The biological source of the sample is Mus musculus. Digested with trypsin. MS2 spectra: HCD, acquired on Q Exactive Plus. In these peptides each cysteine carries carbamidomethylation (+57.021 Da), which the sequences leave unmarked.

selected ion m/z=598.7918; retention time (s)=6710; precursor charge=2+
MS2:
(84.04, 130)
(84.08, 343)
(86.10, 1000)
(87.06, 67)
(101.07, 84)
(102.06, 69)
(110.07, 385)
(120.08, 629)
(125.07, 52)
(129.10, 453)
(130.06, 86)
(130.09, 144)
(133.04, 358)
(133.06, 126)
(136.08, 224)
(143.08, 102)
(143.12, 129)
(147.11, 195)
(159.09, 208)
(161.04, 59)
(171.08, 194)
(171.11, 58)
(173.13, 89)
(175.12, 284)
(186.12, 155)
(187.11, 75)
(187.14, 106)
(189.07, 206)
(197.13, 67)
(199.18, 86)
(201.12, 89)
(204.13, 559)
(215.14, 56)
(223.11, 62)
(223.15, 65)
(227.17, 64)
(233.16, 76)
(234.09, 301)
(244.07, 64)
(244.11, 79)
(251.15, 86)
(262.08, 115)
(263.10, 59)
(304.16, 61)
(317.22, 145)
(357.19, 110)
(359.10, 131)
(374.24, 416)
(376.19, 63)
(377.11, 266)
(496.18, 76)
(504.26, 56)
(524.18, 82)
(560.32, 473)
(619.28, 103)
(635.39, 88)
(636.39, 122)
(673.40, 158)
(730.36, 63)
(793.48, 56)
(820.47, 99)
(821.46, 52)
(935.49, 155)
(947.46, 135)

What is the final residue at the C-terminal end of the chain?
K, lysine.

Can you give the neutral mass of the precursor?
The value is 1195.569 Da, the product of (m/z − 1.00728) and 2.

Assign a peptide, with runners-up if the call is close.
CTDFIWGIGK
Posterior probability: 0.99
Next best: none

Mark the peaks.
| m/z | ion |
|---|---|
| 84.08 | imm(K-NH3) |
| 86.10 | imm(L/I) |
| 120.08 | imm(F) |
| 129.10 | y1-H2O |
| 130.09 | y1-NH3 |
| 133.04 | a1 |
| 143.12 | int(GI-CO) |
| 147.11 | y1 |
| 159.09 | imm(W) |
| 171.11 | int(GI) |
| 186.12 | y2-H2O |
| 187.11 | y2-NH3 |
| 204.13 | y2 |
| 234.09 | a2 |
| 244.07 | b2-H2O |
| 244.11 | int(WG) |
| 262.08 | b2 |
| 263.10 | int(DF) |
| 317.22 | y3 |
| 357.19 | int(IWG) |
| 359.10 | b3-H2O |
| 374.24 | y4 |
| 376.19 | int(DFI) |
| 377.11 | b3 |
| 496.18 | a4 |
| 504.26 | int(FIWG) |
| 524.18 | b4 |
| 560.32 | y5 |
| 673.40 | y6 |
| 820.47 | y7 |
| 935.49 | y8 |

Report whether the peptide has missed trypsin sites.
No, none.

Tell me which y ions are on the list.
y1, y2, y3, y4, y5, y6, y7 and y8.